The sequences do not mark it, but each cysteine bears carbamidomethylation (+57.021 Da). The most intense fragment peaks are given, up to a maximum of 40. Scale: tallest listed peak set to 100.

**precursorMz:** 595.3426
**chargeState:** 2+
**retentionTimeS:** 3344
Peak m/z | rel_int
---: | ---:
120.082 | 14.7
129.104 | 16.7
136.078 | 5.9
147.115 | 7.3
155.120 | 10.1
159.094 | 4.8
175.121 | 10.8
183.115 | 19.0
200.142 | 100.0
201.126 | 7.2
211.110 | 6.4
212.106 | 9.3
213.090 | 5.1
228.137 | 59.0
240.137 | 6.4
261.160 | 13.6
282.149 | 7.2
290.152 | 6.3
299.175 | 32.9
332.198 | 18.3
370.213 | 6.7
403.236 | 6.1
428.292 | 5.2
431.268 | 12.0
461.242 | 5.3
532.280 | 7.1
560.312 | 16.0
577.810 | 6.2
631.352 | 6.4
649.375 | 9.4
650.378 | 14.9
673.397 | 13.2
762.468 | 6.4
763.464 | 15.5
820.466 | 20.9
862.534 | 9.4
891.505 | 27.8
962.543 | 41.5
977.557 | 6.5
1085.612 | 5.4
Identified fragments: 147.115 -> y1; 261.160 -> y2; 332.198 -> y3; 431.268 -> y4; 560.312 -> y5; 673.397 -> y6; 820.466 -> y7; 891.505 -> y8; 962.543 -> y9; 228.137 -> b2; 299.175 -> b3; 370.213 -> b4; 129.104 -> y1-H2O; 211.110 -> b2-NH3; 282.149 -> b3-NH3; 200.142 -> a2; 290.152 -> internal AAF; 403.236 -> internal LAAF; 461.242 -> internal AFLE; 120.082 -> F immonium
ID: NLAAFLEVANK
Chance of being right: 99%
Modifications: none | Elemental formula: C54H88N14O16 | Precursor mass error: +17.1 ppm | Bonds covered: 9 of 10 | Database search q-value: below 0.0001 | Protein match: Putative tRNA (cytidine(34)-2'-O)-methyltransferase (trmL, A0A4R9CJE0) | Protein positions: 63-73 | Taxon: Carnobacterium divergens | Measured neutral mass: 1188.671 Da | Order not shown by the fragments: N1-L2

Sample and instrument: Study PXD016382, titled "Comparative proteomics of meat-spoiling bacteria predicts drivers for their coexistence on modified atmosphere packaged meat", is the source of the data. Digestion was done with trypsin. Spectra were recorded on Q Exactive HF-X using HCD fragmentation.